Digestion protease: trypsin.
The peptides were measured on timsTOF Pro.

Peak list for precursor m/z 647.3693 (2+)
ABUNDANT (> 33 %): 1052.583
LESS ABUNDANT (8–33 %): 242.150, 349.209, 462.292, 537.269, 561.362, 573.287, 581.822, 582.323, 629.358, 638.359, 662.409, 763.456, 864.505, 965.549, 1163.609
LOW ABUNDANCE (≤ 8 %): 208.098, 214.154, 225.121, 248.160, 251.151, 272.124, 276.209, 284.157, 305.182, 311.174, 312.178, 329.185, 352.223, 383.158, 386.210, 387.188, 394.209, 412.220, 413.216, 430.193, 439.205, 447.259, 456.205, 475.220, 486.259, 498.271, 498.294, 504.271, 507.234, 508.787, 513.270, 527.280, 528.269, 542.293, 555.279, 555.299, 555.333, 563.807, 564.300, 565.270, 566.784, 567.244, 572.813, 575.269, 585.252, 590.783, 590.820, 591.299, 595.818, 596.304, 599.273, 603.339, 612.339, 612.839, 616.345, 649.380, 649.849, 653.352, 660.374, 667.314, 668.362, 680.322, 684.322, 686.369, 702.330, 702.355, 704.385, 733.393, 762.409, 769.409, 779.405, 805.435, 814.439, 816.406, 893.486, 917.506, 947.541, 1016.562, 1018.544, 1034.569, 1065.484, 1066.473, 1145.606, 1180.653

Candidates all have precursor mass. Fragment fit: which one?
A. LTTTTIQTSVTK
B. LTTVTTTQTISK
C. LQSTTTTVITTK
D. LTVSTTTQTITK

Option C.

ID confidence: 0.99
Peaks accounted for:
214.154 → a_2
225.121 → b_2-NH3
242.150 → b_2
248.160 → y_2
311.174 → b_3-H2O
329.185 → b_3
349.209 → y_3
412.220 → b_4-H2O
462.292 → y_4
513.270 → b_5-H2O
561.362 → y_5
581.822 → y_11-H2O^2+
582.323 → y_11-H2O^2+ isotope
590.820 → y_11^2+
638.359 → precursor-H2O^2+
662.409 → y_6
763.456 → y_7
864.505 → y_8
947.541 → y_9-H2O
965.549 → y_9
1034.569 → y_10-H2O
1052.583 → y_10
1163.609 → y_11-NH3
1180.653 → y_11